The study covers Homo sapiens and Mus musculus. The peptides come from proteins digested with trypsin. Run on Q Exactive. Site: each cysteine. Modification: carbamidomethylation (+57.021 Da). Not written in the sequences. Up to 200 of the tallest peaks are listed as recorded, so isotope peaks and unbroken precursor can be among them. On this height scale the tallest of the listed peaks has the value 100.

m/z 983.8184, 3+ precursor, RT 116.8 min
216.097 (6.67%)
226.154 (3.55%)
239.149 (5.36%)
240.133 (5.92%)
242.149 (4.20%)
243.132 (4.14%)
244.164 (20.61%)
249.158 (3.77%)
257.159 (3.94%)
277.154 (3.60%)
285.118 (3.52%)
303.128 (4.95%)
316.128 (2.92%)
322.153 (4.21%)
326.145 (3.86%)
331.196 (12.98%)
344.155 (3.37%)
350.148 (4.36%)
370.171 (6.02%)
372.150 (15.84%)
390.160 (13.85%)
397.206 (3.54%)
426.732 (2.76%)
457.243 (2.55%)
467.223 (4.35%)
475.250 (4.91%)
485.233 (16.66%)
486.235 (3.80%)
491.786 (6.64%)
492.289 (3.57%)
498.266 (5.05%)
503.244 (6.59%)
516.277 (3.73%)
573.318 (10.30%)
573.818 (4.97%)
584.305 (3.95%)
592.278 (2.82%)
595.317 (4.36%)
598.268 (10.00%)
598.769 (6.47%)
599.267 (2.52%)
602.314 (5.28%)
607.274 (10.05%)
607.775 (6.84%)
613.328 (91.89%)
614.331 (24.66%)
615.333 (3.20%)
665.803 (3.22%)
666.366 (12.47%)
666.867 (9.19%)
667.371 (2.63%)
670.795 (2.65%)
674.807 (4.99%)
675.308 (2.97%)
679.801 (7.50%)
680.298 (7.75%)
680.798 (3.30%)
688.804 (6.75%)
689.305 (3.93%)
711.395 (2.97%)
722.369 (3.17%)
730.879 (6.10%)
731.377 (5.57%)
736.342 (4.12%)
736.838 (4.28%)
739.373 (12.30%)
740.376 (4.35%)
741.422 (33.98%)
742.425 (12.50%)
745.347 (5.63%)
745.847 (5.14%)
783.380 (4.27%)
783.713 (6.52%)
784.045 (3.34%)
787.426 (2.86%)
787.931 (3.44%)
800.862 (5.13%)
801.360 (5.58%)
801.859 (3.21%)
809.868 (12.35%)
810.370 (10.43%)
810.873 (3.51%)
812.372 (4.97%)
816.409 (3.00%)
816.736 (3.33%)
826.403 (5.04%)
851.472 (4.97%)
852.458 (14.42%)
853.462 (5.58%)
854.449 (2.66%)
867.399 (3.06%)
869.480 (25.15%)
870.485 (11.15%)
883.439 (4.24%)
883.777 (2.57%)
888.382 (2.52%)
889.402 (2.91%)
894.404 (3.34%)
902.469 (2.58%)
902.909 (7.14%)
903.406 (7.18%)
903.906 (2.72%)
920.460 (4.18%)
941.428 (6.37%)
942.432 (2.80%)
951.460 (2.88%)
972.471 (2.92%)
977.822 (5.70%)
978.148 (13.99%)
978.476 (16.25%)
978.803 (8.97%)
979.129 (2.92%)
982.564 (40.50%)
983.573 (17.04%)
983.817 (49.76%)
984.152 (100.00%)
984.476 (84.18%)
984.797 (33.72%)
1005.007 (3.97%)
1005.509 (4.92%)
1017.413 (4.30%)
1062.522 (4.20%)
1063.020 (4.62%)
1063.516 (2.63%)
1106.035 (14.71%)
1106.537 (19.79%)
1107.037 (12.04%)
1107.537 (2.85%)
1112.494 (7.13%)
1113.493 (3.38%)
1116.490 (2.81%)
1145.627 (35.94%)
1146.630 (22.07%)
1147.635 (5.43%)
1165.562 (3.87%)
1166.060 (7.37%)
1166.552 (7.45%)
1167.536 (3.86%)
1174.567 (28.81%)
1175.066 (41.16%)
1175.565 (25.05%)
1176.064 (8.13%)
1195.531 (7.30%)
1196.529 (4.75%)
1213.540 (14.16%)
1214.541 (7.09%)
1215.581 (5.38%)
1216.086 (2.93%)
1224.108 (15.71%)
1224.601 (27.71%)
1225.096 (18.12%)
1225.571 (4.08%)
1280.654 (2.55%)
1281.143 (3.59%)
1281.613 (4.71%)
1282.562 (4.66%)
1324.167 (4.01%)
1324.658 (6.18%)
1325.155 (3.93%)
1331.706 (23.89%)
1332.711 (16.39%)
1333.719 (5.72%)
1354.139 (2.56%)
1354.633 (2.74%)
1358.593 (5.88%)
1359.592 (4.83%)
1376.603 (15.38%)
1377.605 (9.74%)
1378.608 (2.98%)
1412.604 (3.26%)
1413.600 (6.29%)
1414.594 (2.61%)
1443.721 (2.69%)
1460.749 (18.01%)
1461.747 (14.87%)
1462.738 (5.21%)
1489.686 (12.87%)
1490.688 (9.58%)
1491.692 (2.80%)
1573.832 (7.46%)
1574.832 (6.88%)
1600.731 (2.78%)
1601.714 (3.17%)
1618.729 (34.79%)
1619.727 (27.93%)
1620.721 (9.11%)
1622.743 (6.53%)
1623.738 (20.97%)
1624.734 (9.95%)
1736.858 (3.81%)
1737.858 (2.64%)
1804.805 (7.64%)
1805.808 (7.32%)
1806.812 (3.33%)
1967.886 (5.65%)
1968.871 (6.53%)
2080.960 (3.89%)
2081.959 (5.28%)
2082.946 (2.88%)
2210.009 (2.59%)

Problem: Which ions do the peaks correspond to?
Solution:
244.164 y2 +PK
331.196 y3 +S
516.277 y5 +GQ
613.328 y6 +P
741.422 y7 +K
869.480 y8 +Q
491.786 y9^2 +L
1145.627 y10 +Y
573.318 y10^2
1331.706 y11 +W
1460.749 y12 +E
730.879 y12^2
1573.832 y13 +L
787.426 y13^2
1005.007 y17^2
1062.522 y18^2 +N[Deamidated]
1106.035 y19^2 +S
1174.567 y20^2 +H
1224.108 y21^2 +V
1324.167 y23^2 +SI
303.128 b3 +SSQ
390.160 b4 +S
503.244 b5 +I
602.314 b6 +V
739.373 b7 +H
826.403 b8 +S
941.428 b9 +N[Deamidated]
1112.494 b11 +GN
1213.540 b12 +T
607.274 b12^2
1376.603 b13 +Y
688.804 b13^2
1489.686 b14 +L
745.347 b14^2
1618.729 b15 +E
809.868 b15^2
1804.805 b16 +W
902.909 b16^2
1967.886 b17 +Y
2080.960 b18 +L
226.154 y2-H2O
498.266 y5-H2O
595.317 y6-H2O
851.472 y8-H2O
852.458 y8-NH3
426.732 y8-NH3^2
1443.721 y12-NH3
722.369 y12-NH3^2
1165.562 y20-H2O^2
1166.060 y20-NH3^2
1215.581 y21-NH3^2
285.118 b3-H2O
372.150 b4-H2O
485.233 b5-H2O
584.305 b6-H2O
1195.531 b12-H2O
598.268 b12-H2O^2
1358.593 b13-H2O
679.801 b13-H2O^2
680.298 b13-NH3^2
736.342 b14-H2O^2
736.838 b14-NH3^2
1600.731 b15-H2O
1601.714 b15-NH3
800.862 b15-H2O^2
801.360 b15-NH3^2
475.250 a5
983.817 parent^3
216.097 SQ internal
242.149 LQ internal
243.132 LE internal
249.158 YL-CO internal
257.159 QK internal
277.154 YL internal
316.128 EW internal
322.153 WY-CO internal
350.148 WY internal
370.171 PGQS internal
467.223 PGQSP internal
592.278 YLEW internal
486.235 b5-H2O 13C
492.289 y9^2 13C
573.818 y10^2 13C
598.769 b12-H2O^2 13C
599.267 b12-H2O^2 13C2
607.775 b12^2 13C
614.331 y6 13C
615.333 y6 13C2
680.798 b13-NH3^2 13C
689.305 b13^2 13C
731.377 y12^2 13C
740.376 b7 13C
742.425 y7 13C
745.847 b14^2 13C
787.931 y13^2 13C
801.859 b15-NH3^2 13C
810.370 b15^2 13C
810.873 b15^2 13C2
853.462 y8-NH3 13C
870.485 y8 13C
903.406 b16^2 13C
903.906 b16^2 13C2
942.432 b9 13C
984.152 parent^3 13C
1005.509 y17^2 13C
1063.020 y18^2 13C
1063.516 y18^2 13C2
1106.537 y19^2 13C
1107.037 y19^2 13C2
1107.537 y19^2 13C3
1113.493 b11 13C
1146.630 y10 13C
1147.635 y10 13C2
1175.066 y20^2 13C
1175.565 y20^2 13C2
1176.064 y20^2 13C3
1196.529 b12-H2O 13C
1214.541 b12 13C
1216.086 y21-NH3^2 13C
1224.601 y21^2 13C
1225.096 y21^2 13C2
1324.658 y23^2 13C
1325.155 y23^2 13C2
1332.711 y11 13C
1333.719 y11 13C2
1359.592 b13-H2O 13C
1377.605 b13 13C
1378.608 b13 13C2
1461.747 y12 13C
1462.738 y12 13C2
1490.688 b14 13C
1491.692 b14 13C2
1574.832 y13 13C
1619.727 b15 13C
1620.721 b15 13C2
1805.808 b16 13C
1806.812 b16 13C2
2081.959 b18 13C
2082.946 b18 13C2

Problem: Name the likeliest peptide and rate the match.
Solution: SSQSIVHSN[Deamidated]GNTYLEWYLQKPGQSPK (0.99)